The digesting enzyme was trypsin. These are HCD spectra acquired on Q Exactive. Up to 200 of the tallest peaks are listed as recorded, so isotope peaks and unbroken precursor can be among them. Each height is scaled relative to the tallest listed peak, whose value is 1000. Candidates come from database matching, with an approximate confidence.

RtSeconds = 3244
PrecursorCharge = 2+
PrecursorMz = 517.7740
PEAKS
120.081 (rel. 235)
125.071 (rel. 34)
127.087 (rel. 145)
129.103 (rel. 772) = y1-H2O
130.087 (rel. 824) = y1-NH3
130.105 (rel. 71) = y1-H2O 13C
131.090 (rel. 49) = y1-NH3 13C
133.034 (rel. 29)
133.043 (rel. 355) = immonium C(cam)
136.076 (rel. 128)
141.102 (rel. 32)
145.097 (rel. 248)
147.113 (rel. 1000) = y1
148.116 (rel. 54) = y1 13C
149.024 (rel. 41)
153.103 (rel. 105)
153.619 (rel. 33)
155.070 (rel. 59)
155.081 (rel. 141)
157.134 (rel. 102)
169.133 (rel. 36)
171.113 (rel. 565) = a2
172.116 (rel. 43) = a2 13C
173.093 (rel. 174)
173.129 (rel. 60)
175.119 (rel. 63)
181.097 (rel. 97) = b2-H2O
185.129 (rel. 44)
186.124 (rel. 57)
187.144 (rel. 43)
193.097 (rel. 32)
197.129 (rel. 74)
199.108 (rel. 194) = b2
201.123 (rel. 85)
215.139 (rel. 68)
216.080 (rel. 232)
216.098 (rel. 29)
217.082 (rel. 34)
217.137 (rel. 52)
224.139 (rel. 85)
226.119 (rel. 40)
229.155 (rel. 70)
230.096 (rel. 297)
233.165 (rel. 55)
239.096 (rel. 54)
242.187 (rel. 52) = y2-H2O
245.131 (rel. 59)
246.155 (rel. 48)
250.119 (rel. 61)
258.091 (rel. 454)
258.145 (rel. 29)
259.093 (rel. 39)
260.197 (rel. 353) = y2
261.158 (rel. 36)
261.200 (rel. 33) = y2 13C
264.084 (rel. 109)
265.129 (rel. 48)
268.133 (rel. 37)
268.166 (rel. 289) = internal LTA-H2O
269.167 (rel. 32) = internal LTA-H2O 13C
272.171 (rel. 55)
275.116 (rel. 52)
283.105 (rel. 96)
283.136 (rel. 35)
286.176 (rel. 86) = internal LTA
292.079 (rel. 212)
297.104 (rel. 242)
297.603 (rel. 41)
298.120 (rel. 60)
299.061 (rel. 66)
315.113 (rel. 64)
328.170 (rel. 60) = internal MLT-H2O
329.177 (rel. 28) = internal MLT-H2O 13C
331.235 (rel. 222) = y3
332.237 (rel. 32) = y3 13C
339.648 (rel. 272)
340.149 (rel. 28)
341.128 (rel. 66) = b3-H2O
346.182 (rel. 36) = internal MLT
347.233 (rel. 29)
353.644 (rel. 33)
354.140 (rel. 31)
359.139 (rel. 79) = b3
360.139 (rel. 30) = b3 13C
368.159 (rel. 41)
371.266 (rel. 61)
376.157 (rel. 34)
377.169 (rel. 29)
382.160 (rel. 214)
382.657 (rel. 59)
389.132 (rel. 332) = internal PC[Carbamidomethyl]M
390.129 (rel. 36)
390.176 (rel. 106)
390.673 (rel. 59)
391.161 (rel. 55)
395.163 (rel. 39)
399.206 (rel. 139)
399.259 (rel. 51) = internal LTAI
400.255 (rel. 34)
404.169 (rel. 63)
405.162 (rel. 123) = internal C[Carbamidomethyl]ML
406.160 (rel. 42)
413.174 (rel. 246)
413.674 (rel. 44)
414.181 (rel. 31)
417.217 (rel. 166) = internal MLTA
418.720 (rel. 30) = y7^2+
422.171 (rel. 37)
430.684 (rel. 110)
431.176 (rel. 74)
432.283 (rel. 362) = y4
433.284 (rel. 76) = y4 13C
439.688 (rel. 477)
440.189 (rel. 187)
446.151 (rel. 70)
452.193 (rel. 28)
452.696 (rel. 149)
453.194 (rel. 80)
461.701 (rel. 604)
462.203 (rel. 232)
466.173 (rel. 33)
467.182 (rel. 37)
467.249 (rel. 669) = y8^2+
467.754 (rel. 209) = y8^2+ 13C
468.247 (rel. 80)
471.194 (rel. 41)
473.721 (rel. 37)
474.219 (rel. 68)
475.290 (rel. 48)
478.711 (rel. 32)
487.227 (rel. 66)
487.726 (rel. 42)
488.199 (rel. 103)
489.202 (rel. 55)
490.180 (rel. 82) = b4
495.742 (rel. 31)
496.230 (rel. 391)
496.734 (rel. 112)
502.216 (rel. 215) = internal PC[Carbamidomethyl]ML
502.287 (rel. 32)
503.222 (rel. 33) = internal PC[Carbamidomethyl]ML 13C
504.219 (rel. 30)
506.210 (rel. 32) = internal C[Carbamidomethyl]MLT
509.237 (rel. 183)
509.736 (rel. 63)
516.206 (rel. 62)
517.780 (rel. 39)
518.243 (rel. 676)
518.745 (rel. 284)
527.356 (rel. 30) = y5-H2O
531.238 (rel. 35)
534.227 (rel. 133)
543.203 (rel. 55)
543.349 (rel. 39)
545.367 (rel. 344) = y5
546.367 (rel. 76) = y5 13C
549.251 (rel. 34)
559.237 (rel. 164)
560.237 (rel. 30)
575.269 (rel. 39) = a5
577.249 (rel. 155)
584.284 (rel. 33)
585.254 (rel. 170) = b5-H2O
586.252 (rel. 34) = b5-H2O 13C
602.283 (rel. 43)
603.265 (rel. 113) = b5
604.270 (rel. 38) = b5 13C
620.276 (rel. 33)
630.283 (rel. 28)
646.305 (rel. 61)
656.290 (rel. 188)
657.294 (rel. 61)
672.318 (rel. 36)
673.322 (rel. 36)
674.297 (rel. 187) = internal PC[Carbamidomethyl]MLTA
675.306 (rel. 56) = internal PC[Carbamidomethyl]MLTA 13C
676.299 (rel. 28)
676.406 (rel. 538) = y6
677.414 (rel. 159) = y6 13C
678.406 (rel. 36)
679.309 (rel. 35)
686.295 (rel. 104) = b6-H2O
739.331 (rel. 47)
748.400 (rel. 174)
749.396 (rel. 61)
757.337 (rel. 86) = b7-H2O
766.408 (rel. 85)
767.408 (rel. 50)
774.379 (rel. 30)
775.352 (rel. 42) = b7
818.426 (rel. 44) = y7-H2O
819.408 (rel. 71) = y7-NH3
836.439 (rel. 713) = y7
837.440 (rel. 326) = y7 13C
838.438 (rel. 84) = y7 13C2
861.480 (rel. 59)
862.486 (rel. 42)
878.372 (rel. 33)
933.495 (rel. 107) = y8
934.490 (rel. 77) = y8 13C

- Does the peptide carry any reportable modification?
  The answer is yes: carbamidomethylation on C3.

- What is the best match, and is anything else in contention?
  TPC[Carbamidomethyl]MLTAIK
Assignment confidence: 0.99

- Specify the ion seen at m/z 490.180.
  m/z 490.180 is identified as b4, representing the first 4 residues (TPCM), charge 1+.

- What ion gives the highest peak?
  mz=147.113; ion=y1; description=the last residue (K), charge 1+

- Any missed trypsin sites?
  No missed sites.